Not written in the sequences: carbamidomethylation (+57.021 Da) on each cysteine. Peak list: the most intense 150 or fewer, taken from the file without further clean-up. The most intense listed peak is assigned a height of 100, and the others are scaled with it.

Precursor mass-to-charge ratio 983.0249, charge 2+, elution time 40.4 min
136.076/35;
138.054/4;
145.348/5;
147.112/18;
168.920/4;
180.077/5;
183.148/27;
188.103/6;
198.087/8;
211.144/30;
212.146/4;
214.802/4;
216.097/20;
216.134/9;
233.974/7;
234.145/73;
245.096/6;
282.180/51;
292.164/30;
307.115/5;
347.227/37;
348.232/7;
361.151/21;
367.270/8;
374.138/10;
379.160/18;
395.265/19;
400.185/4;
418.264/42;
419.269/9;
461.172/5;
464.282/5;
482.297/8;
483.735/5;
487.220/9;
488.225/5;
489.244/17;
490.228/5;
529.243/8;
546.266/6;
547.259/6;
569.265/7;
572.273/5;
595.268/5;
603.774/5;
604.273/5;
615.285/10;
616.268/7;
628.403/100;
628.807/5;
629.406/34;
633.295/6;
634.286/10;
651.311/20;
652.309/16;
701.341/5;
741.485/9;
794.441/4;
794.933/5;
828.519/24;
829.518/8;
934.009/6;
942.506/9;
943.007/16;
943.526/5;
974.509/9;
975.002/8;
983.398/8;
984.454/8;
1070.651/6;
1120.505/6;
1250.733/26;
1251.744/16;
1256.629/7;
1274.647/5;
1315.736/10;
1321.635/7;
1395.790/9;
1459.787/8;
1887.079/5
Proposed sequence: QSYKGSPM[Oxidation]EISLPIALSK
Confidence: 0.99
PTMs: oxidation on M8 | Backbone bonds with an ion: 11 of 17 | Protein: Leukotriene A-4 hydrolase (LTA4H, P09960) | Measured neutral mass: 1964.035 Da | Residues whose order the peaks leave open: Q1-S2, K4-S6, P7-M8, E9-I10, P13-I14
Ions assigned: y1+ (147.11) | y2+ (234.15) | y3+ (347.23) | y4+ (418.26) | y6+ (628.40) | y7+ (741.49) | y8+ (828.52) | y10+ (1070.65) | b2+ (216.10) | b3+ (379.16) | b6+ (651.31) | b10++ (569.27) | y2-H2O+ (216.13) | y12-CH4SO+ (1250.73) | b2-H2O+ (198.09) | b3-H2O+ (361.15) | b4-H2O+ (489.24) | b4-NH3+ (490.23) | b5-H2O+ (546.27) | b6-H2O+ (633.30) | b6-NH3+ (634.29) | b10-NH3+ (1120.51) | b11-H2O++ (603.77) | b11-NH3++ (604.27) | a2+ (188.10) | parent-NH3++ (974.51) | internal LP-CO (183.15) | internal LP (211.14) | internal PM[Oxidation] (245.10) | internal PIA (282.18) | internal YK (292.16) | internal PM[Oxidation]E (374.14) | internal LPIA (395.27) | internal SPM[Oxidation]E (461.17) | internal PIALS (482.30) | internal PM[Oxidation]EI (487.22) | Imm-Y (136.08) | internal LP isotope (212.15) | y3+ isotope (348.23) | y4+ isotope (419.27) | internal PM[Oxidation]EI isotope (488.23) | y6+ isotope (629.41) | b6+ isotope (652.31) | y8+ isotope (829.52) | parent-NH3++ isotope (975.00) | y12-CH4SO+ isotope (1251.74)

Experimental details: Sample: Homo sapiens. Experimental condition: material: lung tissue; clinical group: lung squamous cell carcinoma tumor; method: label-free LC-MS/MS, Q Exactive, basic reversed-phase fractionation; fraction: bRPLC fraction 11. The sample was digested using trypsin. Ion dissociation was performed by HCD.